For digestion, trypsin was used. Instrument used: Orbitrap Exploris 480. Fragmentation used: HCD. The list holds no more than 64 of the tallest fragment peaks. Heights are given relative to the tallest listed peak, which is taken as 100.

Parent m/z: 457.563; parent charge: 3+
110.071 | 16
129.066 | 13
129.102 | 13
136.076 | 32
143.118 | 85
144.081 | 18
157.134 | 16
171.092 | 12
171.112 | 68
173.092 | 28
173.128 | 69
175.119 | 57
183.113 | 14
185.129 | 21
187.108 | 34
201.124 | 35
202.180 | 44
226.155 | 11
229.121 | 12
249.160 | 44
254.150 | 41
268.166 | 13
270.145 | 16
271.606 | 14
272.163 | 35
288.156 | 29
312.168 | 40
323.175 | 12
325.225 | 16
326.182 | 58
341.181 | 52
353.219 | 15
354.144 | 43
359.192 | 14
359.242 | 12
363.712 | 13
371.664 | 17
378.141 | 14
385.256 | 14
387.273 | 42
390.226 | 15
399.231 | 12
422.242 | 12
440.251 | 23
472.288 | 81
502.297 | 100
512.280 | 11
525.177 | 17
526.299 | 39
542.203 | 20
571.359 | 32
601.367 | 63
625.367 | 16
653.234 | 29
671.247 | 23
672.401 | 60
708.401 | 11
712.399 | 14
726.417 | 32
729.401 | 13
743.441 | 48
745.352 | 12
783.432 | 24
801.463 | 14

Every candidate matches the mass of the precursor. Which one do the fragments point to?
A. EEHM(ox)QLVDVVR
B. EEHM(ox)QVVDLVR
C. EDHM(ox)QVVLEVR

(B)

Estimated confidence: confident, 99%
Annotation:
175.119: y1
387.273: y3
502.297: y4
601.367: y5
671.247: b5
378.141: b3-H2O
525.177: b4-H2O
653.234: b5-H2O
110.071: immonium H